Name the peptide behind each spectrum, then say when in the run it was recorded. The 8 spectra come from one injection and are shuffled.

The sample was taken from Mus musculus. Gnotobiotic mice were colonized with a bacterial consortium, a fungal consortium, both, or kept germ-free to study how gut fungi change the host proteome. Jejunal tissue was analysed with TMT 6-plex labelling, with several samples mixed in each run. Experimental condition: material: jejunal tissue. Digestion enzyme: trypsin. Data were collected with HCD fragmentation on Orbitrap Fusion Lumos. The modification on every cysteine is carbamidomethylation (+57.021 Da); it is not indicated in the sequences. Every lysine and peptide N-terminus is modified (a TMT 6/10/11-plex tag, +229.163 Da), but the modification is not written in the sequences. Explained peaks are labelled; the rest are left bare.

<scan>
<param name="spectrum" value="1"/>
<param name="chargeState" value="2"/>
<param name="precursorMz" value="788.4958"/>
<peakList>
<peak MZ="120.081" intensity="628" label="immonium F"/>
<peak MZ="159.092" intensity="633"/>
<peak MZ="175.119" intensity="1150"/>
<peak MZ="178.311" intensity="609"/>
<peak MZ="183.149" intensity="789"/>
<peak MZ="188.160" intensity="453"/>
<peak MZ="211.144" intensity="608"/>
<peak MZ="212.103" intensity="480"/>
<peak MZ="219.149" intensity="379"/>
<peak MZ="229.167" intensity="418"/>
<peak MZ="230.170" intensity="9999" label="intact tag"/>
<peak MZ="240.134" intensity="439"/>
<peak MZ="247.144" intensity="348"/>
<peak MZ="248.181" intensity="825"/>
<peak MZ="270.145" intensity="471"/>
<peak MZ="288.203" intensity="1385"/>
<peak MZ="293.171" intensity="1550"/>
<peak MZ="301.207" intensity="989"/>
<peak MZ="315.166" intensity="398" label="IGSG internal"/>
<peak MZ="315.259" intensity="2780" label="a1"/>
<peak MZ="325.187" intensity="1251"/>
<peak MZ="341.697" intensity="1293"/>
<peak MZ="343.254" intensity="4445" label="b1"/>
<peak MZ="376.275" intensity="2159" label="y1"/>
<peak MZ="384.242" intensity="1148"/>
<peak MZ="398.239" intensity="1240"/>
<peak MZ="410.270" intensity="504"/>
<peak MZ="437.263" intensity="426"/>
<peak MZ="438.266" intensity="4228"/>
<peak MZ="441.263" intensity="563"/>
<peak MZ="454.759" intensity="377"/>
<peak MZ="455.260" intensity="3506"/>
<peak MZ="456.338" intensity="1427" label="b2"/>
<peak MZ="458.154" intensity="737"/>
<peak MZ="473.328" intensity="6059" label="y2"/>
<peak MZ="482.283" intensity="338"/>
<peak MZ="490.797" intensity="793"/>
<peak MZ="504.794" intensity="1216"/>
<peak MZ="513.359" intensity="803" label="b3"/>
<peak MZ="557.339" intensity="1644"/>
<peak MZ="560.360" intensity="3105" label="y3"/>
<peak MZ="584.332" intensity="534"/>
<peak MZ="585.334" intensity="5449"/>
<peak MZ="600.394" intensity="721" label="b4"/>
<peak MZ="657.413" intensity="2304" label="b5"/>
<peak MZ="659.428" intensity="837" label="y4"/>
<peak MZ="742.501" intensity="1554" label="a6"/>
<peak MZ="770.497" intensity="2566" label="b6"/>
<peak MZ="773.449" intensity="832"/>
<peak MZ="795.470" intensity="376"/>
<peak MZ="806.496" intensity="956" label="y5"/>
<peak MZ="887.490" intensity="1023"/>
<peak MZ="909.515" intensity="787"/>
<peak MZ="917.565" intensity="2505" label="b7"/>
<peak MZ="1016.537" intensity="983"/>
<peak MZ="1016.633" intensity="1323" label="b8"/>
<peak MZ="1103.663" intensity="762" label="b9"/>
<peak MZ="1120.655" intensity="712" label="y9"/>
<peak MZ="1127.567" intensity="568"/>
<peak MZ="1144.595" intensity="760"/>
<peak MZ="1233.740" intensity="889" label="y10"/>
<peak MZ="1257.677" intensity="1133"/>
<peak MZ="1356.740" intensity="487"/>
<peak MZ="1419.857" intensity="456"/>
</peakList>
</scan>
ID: IIGSGIFVSPK, probability 99%
tR = 105.4 min

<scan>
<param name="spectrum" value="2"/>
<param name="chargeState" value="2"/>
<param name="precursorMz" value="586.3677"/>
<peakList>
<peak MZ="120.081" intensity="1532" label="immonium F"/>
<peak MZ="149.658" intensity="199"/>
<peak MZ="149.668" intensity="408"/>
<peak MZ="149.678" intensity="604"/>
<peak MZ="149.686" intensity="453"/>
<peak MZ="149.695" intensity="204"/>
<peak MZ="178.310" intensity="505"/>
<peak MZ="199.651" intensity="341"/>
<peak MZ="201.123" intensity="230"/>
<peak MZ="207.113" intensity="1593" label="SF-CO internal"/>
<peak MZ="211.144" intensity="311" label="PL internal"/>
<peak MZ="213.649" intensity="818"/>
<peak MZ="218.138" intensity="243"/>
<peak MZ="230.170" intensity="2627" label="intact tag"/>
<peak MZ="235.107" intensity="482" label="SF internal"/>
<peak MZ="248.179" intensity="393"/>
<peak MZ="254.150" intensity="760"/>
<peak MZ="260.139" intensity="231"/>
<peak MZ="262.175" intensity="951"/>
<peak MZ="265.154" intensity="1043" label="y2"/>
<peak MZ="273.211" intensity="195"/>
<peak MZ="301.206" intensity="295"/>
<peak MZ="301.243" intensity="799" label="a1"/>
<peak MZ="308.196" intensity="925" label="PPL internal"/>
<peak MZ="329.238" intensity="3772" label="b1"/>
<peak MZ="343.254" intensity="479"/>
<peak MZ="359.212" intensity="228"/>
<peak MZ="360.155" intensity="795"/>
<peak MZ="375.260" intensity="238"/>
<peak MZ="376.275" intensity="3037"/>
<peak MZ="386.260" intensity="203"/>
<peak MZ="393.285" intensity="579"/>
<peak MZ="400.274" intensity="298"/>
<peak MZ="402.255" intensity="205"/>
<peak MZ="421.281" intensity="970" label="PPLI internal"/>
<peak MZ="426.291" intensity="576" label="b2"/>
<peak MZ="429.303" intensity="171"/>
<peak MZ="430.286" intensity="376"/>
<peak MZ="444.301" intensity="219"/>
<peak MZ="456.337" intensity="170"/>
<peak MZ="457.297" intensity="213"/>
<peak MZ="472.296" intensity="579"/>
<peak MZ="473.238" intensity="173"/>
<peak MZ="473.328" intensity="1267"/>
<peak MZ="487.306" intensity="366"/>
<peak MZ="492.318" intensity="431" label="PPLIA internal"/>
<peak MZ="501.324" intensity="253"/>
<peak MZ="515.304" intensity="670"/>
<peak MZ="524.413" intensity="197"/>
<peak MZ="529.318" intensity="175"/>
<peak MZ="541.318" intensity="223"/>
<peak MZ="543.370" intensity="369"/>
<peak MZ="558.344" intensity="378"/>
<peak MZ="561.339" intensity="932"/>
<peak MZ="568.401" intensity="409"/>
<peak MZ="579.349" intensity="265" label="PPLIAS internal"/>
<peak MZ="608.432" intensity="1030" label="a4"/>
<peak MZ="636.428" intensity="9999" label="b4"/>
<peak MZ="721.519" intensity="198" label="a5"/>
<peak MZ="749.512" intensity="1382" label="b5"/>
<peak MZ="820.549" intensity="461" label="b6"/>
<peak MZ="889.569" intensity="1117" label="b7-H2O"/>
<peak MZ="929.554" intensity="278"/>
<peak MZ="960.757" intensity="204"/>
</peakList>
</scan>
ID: VPPLIASFV, probability 99%
tR = 131.8 min

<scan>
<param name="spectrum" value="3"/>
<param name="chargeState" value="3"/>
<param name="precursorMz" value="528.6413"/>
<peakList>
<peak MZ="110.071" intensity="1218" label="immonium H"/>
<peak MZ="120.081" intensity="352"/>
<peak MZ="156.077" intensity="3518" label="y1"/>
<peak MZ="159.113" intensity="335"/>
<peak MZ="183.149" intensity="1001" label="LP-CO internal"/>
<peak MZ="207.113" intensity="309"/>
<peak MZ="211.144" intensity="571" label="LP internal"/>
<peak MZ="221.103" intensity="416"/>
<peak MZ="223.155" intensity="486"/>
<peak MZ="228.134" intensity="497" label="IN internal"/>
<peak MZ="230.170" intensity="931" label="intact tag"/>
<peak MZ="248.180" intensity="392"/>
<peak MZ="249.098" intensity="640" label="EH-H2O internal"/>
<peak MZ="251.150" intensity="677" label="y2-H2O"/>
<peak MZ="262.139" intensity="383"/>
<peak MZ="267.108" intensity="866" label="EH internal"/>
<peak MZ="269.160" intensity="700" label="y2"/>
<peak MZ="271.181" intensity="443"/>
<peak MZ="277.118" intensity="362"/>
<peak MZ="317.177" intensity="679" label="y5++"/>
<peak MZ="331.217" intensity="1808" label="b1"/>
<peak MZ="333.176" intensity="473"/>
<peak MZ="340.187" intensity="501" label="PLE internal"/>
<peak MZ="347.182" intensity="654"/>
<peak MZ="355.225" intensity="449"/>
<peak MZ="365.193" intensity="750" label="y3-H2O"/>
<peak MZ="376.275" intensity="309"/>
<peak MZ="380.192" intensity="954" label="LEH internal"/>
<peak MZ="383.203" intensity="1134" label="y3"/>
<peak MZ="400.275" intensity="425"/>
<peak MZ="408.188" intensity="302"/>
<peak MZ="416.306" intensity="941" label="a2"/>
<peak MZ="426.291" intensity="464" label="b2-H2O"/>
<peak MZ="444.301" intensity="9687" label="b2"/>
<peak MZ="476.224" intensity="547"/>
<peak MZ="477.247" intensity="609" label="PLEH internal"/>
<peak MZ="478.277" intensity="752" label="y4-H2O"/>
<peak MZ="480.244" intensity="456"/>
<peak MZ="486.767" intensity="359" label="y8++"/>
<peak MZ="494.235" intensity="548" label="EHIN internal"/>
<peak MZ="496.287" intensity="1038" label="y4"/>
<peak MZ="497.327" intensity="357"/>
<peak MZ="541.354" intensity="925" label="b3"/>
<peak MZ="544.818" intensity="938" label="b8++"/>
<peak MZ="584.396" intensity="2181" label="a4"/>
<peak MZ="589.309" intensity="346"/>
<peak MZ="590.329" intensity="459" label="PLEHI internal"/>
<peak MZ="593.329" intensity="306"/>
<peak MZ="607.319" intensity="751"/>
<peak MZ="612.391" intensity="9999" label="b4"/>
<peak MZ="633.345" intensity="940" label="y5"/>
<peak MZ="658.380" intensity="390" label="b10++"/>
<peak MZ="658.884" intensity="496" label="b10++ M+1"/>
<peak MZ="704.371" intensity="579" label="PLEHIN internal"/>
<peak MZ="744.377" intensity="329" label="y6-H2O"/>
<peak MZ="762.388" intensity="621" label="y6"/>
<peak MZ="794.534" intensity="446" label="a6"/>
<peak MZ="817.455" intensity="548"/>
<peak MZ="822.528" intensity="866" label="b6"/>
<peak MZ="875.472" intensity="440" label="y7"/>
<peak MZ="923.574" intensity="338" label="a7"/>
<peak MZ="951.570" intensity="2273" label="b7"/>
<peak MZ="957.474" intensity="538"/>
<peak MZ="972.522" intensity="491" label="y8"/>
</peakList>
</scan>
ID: TLPAPLEHINLH, probability 99%
tR = 83.4 min

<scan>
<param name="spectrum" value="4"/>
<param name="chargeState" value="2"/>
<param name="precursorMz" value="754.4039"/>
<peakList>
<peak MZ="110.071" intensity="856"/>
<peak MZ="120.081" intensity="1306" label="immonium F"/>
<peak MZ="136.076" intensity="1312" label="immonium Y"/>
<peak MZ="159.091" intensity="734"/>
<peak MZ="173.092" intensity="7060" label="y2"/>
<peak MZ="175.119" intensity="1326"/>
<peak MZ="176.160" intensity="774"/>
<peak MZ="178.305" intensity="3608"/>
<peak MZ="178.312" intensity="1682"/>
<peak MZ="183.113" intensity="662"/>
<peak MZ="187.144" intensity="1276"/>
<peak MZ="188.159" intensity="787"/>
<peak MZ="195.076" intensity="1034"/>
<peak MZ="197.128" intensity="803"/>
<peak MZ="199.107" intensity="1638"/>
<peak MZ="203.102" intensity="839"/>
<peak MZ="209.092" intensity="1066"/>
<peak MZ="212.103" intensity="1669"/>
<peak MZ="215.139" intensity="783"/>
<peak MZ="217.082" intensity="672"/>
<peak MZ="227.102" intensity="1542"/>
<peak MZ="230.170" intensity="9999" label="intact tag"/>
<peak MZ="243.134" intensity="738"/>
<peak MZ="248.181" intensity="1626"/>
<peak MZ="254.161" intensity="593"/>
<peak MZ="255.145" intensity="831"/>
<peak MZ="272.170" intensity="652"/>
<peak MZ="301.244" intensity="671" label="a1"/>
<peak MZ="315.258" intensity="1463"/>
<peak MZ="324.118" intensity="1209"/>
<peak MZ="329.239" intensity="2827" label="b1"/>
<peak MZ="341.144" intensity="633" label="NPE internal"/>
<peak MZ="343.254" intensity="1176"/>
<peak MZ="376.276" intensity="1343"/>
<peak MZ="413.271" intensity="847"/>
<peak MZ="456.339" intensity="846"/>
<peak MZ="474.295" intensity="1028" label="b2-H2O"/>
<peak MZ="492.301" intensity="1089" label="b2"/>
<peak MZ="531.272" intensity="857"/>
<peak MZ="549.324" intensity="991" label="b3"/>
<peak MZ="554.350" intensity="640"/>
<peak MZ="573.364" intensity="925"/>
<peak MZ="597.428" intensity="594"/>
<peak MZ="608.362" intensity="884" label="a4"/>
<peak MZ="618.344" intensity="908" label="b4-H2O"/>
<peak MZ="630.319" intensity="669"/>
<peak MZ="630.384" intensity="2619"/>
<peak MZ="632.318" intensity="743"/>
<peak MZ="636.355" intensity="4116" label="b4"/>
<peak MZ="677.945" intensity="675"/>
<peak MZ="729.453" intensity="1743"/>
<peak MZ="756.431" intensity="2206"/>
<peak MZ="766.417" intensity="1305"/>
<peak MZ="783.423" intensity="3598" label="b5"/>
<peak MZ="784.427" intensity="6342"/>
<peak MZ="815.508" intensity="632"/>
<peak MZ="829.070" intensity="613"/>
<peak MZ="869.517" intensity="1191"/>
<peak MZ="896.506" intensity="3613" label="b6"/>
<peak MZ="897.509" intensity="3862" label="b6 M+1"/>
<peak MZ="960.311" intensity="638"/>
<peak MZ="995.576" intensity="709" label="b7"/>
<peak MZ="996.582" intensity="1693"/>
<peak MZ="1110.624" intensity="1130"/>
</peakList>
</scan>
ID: VYGSFLVNPEPG, probability 99%
tR = 114.2 min

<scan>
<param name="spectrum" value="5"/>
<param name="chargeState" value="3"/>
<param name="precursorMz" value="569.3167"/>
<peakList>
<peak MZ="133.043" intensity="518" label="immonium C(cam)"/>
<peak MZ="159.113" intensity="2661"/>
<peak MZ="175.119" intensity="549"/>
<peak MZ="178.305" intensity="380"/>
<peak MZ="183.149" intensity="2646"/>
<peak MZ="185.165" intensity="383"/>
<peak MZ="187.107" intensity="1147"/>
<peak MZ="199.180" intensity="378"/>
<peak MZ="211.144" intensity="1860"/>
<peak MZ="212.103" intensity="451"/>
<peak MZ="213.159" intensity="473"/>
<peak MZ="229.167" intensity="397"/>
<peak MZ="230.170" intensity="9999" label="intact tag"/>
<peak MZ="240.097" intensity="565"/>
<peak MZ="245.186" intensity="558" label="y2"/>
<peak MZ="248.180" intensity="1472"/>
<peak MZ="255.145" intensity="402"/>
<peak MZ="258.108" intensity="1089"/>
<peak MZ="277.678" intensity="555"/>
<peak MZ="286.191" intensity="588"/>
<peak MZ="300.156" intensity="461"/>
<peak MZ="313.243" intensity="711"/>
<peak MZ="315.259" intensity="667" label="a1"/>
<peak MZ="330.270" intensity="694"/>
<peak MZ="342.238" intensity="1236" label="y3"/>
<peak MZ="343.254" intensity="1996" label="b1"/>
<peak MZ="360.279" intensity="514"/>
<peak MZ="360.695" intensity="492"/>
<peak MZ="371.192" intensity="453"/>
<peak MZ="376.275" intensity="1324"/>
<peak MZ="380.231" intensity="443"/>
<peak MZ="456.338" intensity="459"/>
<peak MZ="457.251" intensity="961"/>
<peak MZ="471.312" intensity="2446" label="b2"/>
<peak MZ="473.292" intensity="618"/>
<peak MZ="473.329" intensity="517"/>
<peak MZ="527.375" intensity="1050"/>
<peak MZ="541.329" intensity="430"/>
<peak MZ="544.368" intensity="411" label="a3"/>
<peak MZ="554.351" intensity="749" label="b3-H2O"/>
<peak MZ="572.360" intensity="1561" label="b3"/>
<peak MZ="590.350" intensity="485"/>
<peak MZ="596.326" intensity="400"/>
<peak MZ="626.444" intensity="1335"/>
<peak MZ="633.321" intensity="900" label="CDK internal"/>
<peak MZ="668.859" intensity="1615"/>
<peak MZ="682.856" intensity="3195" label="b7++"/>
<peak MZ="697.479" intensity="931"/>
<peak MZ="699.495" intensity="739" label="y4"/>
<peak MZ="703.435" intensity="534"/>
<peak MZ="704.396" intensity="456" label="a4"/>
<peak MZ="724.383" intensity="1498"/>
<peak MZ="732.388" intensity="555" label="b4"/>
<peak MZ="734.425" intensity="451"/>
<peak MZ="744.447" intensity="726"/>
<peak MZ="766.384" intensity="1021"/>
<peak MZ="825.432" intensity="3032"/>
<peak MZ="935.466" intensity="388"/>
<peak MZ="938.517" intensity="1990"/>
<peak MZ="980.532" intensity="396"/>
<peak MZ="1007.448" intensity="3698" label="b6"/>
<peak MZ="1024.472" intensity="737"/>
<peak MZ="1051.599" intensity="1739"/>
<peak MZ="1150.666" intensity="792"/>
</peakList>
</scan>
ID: LQTCCDKPLL, probability 99%
tR = 84.1 min

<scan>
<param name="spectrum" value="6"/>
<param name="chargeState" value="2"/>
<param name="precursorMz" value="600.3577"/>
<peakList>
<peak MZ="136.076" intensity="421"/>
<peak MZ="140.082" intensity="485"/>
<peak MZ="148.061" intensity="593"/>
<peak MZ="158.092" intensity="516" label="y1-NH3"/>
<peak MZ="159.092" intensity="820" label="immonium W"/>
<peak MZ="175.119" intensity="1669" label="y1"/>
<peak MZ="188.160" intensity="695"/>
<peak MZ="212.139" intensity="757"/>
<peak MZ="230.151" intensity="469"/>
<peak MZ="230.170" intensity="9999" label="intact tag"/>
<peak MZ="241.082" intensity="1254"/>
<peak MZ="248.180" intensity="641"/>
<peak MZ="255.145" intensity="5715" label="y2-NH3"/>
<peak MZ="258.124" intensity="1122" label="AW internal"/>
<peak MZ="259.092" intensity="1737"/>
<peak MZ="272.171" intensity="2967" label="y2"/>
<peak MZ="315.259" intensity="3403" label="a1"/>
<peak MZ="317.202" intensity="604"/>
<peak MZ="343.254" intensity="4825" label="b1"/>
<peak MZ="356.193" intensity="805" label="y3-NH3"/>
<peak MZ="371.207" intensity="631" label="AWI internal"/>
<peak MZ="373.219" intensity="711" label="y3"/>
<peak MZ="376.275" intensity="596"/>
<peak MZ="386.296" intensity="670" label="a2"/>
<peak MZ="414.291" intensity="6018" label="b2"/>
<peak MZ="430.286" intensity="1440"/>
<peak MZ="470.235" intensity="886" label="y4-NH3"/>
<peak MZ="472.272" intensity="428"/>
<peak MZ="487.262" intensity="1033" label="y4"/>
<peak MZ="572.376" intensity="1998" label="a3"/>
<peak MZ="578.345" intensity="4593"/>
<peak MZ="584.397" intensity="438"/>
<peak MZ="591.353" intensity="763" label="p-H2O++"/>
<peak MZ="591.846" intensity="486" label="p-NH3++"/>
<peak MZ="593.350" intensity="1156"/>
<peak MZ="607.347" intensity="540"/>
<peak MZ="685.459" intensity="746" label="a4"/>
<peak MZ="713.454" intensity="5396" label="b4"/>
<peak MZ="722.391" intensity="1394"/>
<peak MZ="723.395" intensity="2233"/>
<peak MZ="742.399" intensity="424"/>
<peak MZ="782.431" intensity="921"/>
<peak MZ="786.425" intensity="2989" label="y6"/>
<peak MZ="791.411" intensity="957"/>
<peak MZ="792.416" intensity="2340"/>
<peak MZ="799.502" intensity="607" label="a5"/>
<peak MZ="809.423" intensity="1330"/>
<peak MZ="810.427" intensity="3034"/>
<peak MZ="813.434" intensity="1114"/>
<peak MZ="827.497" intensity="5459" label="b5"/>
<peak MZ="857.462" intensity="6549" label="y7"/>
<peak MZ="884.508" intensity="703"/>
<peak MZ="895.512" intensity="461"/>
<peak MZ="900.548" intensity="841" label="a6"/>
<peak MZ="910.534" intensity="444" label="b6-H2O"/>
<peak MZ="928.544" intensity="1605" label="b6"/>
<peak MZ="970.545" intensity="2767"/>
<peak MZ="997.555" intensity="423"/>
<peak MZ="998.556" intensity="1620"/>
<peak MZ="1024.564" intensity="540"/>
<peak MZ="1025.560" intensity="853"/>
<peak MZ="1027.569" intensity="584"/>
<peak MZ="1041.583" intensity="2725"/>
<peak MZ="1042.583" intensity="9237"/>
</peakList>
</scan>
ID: LAWINTPR, probability 99%
tR = 82.9 min

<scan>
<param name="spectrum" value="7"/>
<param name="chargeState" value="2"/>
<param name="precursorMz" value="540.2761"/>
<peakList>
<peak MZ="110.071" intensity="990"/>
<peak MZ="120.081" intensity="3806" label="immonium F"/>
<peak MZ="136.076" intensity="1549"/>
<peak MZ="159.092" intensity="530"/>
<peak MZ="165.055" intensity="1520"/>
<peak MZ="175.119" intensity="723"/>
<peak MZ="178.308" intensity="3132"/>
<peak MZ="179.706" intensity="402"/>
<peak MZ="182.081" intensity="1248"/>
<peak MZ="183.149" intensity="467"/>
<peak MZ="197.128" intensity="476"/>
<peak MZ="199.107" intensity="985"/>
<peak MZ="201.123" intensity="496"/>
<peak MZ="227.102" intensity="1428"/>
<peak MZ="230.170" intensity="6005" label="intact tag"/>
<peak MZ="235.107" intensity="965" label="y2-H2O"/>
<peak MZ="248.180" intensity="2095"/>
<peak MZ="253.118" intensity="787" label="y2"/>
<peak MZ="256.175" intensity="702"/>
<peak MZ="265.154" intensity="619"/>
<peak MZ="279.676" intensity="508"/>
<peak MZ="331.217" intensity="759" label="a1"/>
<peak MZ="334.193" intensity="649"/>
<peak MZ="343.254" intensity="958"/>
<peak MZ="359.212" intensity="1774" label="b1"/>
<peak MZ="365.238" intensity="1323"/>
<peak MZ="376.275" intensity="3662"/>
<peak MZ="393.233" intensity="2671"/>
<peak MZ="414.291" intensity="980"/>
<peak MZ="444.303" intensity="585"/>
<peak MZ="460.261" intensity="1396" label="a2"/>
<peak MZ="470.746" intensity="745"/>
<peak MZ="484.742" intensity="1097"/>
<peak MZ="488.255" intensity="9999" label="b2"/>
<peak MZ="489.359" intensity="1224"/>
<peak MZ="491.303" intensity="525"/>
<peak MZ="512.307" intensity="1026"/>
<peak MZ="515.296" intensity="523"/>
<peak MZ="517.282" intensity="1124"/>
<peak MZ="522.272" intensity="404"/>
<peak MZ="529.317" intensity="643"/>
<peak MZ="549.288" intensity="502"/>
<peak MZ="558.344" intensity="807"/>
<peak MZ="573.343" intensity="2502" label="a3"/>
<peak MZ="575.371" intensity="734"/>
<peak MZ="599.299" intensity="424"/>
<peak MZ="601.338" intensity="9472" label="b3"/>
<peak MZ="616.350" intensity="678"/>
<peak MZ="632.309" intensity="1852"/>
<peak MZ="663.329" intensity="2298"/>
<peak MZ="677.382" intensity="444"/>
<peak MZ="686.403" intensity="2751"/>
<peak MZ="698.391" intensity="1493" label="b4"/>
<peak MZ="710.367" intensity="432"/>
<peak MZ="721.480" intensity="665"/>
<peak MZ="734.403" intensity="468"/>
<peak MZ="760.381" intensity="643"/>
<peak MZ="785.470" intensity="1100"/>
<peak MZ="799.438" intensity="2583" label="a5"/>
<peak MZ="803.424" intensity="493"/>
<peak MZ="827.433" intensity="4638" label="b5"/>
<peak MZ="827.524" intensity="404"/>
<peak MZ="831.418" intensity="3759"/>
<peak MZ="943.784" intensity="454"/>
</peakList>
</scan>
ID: EEIPEFS, probability 90%
tR = 87.1 min

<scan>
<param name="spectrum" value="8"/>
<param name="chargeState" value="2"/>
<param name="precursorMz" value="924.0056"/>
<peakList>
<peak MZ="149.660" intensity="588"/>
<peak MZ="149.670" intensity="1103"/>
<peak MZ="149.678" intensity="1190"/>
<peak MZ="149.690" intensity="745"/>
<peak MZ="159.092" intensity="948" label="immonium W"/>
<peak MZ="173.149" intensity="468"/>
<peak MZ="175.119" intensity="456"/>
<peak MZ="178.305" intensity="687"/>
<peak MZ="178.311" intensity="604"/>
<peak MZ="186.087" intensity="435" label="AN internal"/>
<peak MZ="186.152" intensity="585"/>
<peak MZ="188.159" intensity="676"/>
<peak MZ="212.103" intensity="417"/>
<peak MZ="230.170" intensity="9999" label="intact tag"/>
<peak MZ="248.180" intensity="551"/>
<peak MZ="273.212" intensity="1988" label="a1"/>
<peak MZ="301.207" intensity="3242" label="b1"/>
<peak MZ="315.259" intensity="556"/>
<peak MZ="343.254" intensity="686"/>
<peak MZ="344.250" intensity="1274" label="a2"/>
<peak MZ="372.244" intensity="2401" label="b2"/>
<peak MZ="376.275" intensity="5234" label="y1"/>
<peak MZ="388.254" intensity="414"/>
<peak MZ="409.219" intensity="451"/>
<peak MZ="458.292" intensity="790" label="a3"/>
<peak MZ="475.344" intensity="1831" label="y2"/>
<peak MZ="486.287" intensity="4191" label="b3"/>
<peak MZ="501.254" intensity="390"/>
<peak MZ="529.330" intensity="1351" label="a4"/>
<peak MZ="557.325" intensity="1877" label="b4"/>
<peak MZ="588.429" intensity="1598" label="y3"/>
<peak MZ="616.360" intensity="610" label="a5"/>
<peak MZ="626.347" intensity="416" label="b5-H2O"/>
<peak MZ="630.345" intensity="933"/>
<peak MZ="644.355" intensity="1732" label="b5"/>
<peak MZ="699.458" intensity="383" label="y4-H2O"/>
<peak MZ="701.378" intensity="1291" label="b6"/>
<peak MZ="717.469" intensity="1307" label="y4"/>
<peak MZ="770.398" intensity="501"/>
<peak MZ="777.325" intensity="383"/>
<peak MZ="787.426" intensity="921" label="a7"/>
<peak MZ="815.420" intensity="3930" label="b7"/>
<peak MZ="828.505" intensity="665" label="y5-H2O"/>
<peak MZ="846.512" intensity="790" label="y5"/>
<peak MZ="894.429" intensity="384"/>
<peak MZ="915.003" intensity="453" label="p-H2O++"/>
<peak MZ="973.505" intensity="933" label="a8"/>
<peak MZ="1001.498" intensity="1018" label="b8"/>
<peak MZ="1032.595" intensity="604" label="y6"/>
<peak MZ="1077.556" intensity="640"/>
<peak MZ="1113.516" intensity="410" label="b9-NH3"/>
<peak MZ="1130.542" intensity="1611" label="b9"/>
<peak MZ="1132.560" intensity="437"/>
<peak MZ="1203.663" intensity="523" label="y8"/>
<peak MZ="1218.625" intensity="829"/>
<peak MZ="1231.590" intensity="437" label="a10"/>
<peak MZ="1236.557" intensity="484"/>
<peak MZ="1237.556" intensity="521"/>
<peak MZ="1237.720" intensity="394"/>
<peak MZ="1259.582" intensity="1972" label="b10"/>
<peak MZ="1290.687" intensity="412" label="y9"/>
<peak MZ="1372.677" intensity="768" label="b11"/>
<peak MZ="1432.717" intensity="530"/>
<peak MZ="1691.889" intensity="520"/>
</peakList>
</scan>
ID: AANASGNWEELVK, probability 99%
tR = 86.0 min